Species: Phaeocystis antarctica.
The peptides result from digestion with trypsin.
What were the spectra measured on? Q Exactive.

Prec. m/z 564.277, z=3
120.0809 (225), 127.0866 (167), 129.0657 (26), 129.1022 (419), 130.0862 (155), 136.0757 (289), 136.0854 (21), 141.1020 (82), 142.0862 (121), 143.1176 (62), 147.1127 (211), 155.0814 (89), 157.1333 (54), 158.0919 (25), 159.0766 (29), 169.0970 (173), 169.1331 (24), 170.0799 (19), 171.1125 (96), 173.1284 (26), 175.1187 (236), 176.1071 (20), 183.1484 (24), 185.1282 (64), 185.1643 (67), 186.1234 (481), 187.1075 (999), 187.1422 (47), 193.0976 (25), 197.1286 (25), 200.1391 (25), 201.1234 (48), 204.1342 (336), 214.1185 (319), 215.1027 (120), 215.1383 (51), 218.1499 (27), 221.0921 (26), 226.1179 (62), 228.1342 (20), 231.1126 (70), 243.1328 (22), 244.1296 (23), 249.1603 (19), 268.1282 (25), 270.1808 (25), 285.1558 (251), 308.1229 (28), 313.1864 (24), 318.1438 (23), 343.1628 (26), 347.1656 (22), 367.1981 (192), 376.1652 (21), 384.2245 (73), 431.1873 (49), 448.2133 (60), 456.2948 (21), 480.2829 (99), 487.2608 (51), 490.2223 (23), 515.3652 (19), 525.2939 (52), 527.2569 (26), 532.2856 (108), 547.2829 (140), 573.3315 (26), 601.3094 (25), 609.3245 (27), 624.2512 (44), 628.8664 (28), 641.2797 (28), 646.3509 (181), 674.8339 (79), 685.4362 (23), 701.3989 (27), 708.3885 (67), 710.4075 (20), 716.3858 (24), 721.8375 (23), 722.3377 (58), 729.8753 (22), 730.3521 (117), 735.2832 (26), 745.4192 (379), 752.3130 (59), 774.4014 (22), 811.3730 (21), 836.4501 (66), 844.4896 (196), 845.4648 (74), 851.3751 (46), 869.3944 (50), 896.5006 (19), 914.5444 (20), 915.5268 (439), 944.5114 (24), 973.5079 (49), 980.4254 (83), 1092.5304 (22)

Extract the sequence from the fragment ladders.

At charge 3+, a precursor m/z of 564.277 gives a neutral mass of 1689.809 Da.

Reading from the C-terminal end, the y series starts at water plus a proton (19.018):
y1 147.1127: +128.0949 = K
y2 204.1342: +57.0215 = G
y3 367.1981: +163.0639 = Y
y4 480.2829: +113.0848 = L/I
y5 609.3245: +129.0416 = E
y6 708.3885: +99.0640 = V
y7 836.4501: +128.0616 = Q
y8 973.5079: +137.0578 = H
Intact peptide (MH+) less the final y ion: 717.31 = residues not identified by this step

From the N-terminus, the b series, with one proton (1.007) as its origin:
b2 215.1027: +214.0954 = possibly D + V (order not shown)
b3 343.1628: +128.0601 = Q
b4 490.2223: +147.0595 = F

b 490.2223 plus y 973.5079 differs from the neutral mass plus two protons by 228.09 = possibly D + L/I, or E + V, or M + P, or N + N (order not shown)

That gives {214.0954}QF{228.09}HQVELYGK; these steps do not settle the rest. Read L as L or I.

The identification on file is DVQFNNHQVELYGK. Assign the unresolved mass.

214.0954: DV, 214.095 by calculation
228.09: NN, 228.086 by calculation
The peptide's calculated mass is 1689.811 Da.

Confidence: firm
Fragment assignments: 120.0809 -> F immonium, 129.1022 -> y1-H2O, 130.0862 -> y1-NH3, 136.0757 -> Y immonium, 147.1127 -> y1, 186.1234 -> y2-H2O, 187.1075 -> a2, 204.1342 -> y2, 215.1027 -> b2, 343.1628 -> b3, 367.1981 -> y3, 480.2829 -> y4, 487.2608 -> y8^2, 490.2223 -> b4, 601.3094 -> y10^2, 609.3245 -> y5, 674.8339 -> y11^2, 708.3885 -> y6, 730.3521 -> y12-NH3^2, 836.4501 -> y7, 973.5079 -> y8